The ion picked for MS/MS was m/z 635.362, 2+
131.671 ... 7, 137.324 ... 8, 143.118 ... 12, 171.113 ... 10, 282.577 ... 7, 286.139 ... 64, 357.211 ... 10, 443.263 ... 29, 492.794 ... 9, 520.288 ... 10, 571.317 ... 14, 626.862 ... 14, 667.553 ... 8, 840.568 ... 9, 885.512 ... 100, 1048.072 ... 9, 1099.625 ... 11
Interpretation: GIDVPKLDREK
Estimated probability: 90%
Alternative assignments: none found
PTMs: none; Bond coverage: 3 of 10; Protein match: V-type ATP synthase alpha chain (atpA, A0A4P9CF48); Species: Eubacterium maltosivorans; Order taken from the database: G1-I2, P5-K11
Fragment annotation:
a2: 143.118
b2: 171.113
b3: 286.139
internal KLD: 357.211
y7(2+): 443.263
y8(2+): 492.794
y7: 885.512
y9: 1099.625

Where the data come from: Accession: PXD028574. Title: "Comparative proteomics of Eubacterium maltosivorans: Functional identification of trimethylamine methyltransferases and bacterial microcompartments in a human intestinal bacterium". The sample was sourced from Eubacterium maltosivorans. Cell pellets were sonicated, reduced (DTT), denatured (urea), alkylated (acrylamide), cleaned up by PAC on speedbeads, trypsin-digested overnight; peptides analysed by nanoLC-MS/MS on an Orbitrap Exploris 480. Sample details: material: cells; medium: basal medium with 2.5 g/L peptone and 2.5 g/L yeast extract; treatment: carnitine; dose: 20 mM; time: late exponential phase. The sample was digested using trypsin. Mass spectrometer Orbitrap Exploris 480, fragmentation HCD.